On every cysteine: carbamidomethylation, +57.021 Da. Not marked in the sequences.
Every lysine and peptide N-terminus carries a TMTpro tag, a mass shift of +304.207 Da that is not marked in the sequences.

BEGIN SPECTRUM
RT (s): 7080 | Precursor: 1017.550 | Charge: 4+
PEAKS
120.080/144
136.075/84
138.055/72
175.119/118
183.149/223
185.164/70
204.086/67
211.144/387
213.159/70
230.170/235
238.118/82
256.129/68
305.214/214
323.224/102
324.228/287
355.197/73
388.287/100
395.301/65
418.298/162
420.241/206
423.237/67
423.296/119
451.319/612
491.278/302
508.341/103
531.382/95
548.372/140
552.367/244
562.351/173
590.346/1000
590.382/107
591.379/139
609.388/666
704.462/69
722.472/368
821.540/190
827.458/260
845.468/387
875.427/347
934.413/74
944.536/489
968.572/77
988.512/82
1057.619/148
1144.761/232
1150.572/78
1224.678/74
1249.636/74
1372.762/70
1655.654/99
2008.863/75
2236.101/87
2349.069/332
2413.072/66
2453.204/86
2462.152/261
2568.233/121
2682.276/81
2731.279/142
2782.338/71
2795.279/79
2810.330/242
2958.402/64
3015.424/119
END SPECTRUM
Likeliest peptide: DAVPTGVLVTNGDYDREQFADNQIPLLVIGTK, 99%
Cleavages seen: 16 of 31
Organism: Mus musculus
Neutral mass: 4066.171 Da
Assignments: {"590.346": "b3", "609.388": "y3", "451.319": "y1", "944.536": "b7", "211.144": "internal IP", "845.468": "b6", "722.472": "y4", "491.278": "b2", "324.228": "internal IPL", "827.458": "b6-H2O", "552.367": "y2", "2810.330": "b23", "1144.761": "y8", "183.149": "internal IP-CO", "305.214": "whole tag", "420.241": "b1", "821.540": "y5", "562.351": "a3", "1057.619": "b8", "120.080": "imm(F)", "591.379": "y3-H2O", "2568.233": "b21", "423.296": "internal PLLV", "2453.204": "b20", "136.075": "imm(Y)", "238.118": "internal PTG-H2O", "2682.276": "b22", "355.197": "internal VPTG", "185.164": "internal VL-CO", "213.159": "internal VL", "704.462": "y4-H2O", "256.129": "internal PTG"}

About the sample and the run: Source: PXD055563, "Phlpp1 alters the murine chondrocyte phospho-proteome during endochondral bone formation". The sample was prepared from Mus musculus. The peptides come from proteins digested with trypsin. Tandem mass spectra were obtained on Orbitrap Fusion Lumos.